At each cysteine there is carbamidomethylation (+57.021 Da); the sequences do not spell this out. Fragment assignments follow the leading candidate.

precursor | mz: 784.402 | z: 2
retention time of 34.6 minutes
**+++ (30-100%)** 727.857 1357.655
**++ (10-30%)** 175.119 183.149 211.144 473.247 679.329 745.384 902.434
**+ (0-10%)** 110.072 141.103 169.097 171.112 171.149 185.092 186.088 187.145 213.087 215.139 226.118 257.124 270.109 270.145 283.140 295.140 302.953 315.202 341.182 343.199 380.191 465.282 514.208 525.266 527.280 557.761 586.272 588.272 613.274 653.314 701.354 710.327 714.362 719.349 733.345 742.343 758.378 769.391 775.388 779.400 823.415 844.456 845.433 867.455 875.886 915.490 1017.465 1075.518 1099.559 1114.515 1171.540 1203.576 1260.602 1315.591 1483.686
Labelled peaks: 171.112 = int AV | 175.119 = y1 | 183.149 = a2 | 186.088 = int GQ | 211.144 = b2 | 283.140 = int PGQ | 380.191 = int PPGQ | 514.208 = int PGQCA | 613.274 = int PGQCAV | 653.314 = b6 | 679.329 = y13^2+ | 719.349 = y14-17^2+ | 727.857 = y14^2+ | 745.384 = y7 | 775.388 = p-18^2+ | 823.415 = b8 | 844.456 = y8 | 915.490 = y9 | 1075.518 = y10 | 1203.576 = y11 | 1260.602 = y12 | 1357.655 = y13
Possible identities: {"LPPGQCAVPISTGDR": "99%"}
Mods: only the fixed ones
Molecular formula: C66H110N20O22S
Matched intensity: 65%
Bond coverage: 9 of 14
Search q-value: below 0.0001
Observed mass: 1566.789 Da
Residues whose order the peaks leave open: P9-D14

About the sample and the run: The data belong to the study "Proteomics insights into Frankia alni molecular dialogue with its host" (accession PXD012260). Sampled organism(s): Frankia alni ACN14a. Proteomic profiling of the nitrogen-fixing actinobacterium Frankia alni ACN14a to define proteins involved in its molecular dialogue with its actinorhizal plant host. Recorded for this sample: strain: ACN14a. The digest was prepared with trypsin. The instrument in this experiment was Q Exactive.